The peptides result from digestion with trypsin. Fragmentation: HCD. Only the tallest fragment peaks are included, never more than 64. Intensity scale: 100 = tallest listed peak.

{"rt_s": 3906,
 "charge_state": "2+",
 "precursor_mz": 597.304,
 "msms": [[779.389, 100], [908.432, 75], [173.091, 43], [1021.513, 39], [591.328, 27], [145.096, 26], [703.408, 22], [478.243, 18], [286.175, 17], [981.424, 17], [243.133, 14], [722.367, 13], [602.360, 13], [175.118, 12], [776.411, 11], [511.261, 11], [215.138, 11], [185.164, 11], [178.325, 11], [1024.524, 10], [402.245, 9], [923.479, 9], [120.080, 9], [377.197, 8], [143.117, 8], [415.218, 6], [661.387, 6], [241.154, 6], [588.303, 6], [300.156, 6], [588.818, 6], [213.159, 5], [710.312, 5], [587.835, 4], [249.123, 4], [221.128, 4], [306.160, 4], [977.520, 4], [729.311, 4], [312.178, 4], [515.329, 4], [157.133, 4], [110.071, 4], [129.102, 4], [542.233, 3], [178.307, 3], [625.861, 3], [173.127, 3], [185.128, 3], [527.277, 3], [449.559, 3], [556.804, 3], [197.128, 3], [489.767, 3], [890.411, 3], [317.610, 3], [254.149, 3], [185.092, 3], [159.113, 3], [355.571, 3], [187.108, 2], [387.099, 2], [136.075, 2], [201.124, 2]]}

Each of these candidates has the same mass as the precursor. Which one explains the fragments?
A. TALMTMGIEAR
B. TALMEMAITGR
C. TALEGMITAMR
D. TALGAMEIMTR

C, peptide TALEGMITAMR. Ion matches (b and y): 6 for A, 6 for B, 13 for C and 6 for D.

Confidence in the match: 99%
Marked peaks: 779.389 y7; 908.432 y8; 173.091 b2; 1021.513 y9; 591.328 y5; 145.096 a2; 478.243 y4; 286.175 b3; 243.133 internal LE; 722.367 y6; 175.118 y1; 511.261 y9++; 215.138 internal IT; 377.197 y3; 415.218 b4; 588.303 precursor-H2O++; 300.156 internal LEG; 306.160 y2; 157.133 internal AL-CO; 185.128 internal AL; 197.128 internal IT-H2O